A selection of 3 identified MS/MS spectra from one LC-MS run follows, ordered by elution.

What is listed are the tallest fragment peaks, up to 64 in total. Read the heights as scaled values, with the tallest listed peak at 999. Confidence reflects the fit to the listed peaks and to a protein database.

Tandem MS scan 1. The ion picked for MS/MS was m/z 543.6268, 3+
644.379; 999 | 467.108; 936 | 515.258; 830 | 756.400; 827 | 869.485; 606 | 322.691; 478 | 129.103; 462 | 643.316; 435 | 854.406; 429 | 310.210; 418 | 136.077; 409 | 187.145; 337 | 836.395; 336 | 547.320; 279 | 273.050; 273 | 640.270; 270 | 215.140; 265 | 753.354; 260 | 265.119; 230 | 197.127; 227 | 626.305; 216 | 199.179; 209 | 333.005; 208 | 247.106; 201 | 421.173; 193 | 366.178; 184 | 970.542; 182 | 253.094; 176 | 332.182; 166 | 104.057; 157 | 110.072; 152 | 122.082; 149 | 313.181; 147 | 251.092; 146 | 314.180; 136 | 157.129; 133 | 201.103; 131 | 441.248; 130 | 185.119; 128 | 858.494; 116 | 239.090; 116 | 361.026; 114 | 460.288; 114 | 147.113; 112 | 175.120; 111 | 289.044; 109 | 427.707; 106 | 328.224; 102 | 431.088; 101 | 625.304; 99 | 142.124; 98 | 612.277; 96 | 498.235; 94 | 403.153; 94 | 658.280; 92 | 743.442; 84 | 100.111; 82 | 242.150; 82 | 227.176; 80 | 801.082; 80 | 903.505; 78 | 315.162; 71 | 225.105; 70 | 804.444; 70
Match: EYIDHITIPSKQGK [strong, 90%]
Ion assignments: [(110.072, "immonium H"), (129.103, "y1-H2O"), (136.077, "immonium Y"), (147.113, "y1"), (265.119, "a2"), (310.210, "int. ITI-H2O"), (314.180, "y6-NH3^2"), (315.162, "y3-NH3"), (322.691, "y6^2"), (328.224, "int. ITI"), (366.178, "int. IDH"), (427.707, "b7-H2O^2"), (441.248, "int. PSKQ"), (460.288, "y4"), (547.320, "y5"), (640.270, "b5-H2O"), (644.379, "y6"), (658.280, "b5"), (753.354, "b6-H2O"), (854.406, "b7-H2O"), (858.494, "y8")]

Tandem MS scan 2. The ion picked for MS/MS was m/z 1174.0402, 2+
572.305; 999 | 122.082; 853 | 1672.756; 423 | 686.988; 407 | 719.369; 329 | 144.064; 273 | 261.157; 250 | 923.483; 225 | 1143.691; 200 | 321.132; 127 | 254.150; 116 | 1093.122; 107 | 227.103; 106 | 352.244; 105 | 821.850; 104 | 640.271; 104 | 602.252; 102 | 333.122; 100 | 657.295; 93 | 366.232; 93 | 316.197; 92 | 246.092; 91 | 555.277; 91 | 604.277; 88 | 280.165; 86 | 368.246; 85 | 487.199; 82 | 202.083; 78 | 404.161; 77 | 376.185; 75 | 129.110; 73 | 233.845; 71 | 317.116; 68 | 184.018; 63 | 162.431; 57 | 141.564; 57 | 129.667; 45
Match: ATVSNMAPEYGATMGFFPVDNK [strong, 90%]
Ion assignments: [(254.150, "b3-H2O"), (261.157, "y2"), (333.122, "int. SNM"), (376.185, "y3"), (404.161, "int. SNMA"), (555.277, "y5-NH3"), (572.305, "y5"), (604.277, "b6"), (657.295, "b7-H2O"), (719.369, "y6"), (1672.756, "y15")]

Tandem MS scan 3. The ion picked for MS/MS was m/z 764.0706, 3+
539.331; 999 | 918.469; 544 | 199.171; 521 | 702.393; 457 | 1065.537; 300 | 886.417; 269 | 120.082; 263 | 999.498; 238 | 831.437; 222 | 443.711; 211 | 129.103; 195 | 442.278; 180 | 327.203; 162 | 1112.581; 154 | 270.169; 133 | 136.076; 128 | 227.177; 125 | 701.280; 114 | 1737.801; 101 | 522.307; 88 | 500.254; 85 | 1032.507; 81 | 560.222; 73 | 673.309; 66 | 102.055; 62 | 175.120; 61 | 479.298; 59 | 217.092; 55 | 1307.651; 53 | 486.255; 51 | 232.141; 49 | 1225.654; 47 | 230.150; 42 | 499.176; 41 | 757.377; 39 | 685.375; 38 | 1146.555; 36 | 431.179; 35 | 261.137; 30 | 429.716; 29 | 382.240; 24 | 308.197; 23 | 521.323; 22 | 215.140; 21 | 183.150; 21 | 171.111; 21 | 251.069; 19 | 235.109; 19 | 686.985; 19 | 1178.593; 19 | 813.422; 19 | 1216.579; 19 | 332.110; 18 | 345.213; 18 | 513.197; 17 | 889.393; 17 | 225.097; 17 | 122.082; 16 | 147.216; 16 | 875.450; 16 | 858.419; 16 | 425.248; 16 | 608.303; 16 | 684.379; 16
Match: LIPTKPMCVEIFSEYPPLGR [very strong, 99%]
Ion assignments: [(102.055, "immonium E"), (120.082, "immonium F"), (136.076, "immonium Y"), (171.111, "int. LG"), (175.120, "y1"), (227.177, "b2"), (230.150, "int. TK"), (232.141, "y2"), (235.109, "int. FS"), (270.169, "y5^2"), (308.197, "int. PPL"), (327.203, "int. PTK"), (332.110, "int. PMC"), (425.248, "y4-NH3"), (431.179, "int. PMCV"), (442.278, "y4"), (522.307, "y5-NH3"), (539.331, "y5"), (560.222, "int. PMCVE"), (673.309, "int. PMCVEI"), (685.375, "y6-NH3"), (702.393, "y6"), (813.422, "y7-H2O"), (831.437, "y7"), (918.469, "y8"), (1032.507, "y18^2"), (1065.537, "y9"), (1112.581, "b10"), (1225.654, "b11"), (1307.651, "y11")]

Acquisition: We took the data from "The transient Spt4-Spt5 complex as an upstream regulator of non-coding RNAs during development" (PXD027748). Origin (species): Paramecium tetraurelia. The study examines the role of the Spt4-Spt5 elongation complex in germline non-coding transcription during meiosis in Paramecium tetraurelia. Cells expressing 3xFLAG-tagged Spt4mB or Spt5m, and control cells, were harvested at the start of the sexual cycle, and anti-FLAG pull-downs were analysed by mass spectrometry to identify interacting proteins. Recorded for this sample: material: whole-cell extract; time: beginning of sexual cycle (meiosis); medium: WGP medium, then starved; extract: anti-FLAG immunoprecipitate. Digestion was done with trypsin. MS used: Q Exactive.